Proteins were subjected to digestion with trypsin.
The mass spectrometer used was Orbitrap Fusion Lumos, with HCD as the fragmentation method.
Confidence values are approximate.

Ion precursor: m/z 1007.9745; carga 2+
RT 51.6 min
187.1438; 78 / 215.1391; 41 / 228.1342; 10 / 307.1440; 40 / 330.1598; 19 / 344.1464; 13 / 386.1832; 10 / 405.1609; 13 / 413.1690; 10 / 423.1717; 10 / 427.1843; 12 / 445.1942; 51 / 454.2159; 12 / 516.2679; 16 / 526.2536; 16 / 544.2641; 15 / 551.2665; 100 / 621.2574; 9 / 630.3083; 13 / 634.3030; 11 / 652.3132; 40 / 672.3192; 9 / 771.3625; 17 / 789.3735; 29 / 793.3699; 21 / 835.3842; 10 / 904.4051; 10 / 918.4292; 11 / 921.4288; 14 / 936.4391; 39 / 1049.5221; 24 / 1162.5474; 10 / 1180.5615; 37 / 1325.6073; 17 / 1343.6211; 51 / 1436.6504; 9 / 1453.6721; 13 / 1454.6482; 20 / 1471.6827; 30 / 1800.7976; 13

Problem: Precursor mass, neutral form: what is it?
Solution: 2013.934 Da, which is the difference m/z − 1.00728 multiplied by 2.

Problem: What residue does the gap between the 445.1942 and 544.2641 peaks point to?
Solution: The spacing of 99.0699 matches valine (V), whose residue mass is 99.0684.

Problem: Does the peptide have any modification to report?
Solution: Yes, namely carbamidomethylation on C15.

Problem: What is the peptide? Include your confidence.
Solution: TLDDVQYMIFHTPFC[Carbamidomethyl]K
P(correct): 99%

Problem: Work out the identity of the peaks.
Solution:
* 551.27 = y4
* 187.14 = a2
* 1343.62 = y10
* 445.19 = b4
* 215.14 = b2
* 307.14 = y2
* 652.31 = y5
* 936.44 = y7
* 1180.56 = y9
* 1471.68 = y11
* 789.37 = y6
* 1049.52 = y8
* 1454.65 = y11-NH3
* 330.16 = b3
* 1325.61 = y10-H2O
* 771.36 = y6-H2O
* 516.27 = y8-H2O++
* 526.25 = b5-H2O
* 544.26 = b5
* 405.16 = int(PFC[Carbamidomethyl])
* 344.15 = int(LDD)
* 1800.80 = y14
* 1453.67 = y11-H2O
* 454.22 = y3
* 427.18 = b4-H2O
* 918.43 = y7-H2O
* 634.30 = y5-H2O
* 228.13 = int(VQ)
* 423.17 = int(QYM)
* 835.38 = b7
* 1162.55 = y9-H2O
* 386.18 = int(FHT)
* 672.32 = b6

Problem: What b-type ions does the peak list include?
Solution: b2, b3, b4, b5, b6 and b7.

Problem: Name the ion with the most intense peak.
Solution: The peak at m/z 551.2665 is the ion y4, which here means the last 4 residues (PFCK), charge 1+.

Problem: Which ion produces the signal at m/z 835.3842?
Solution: The peak at m/z 835.3842 is assigned to b7, which represents the first 7 residues (TLDDVQY), charge 1+.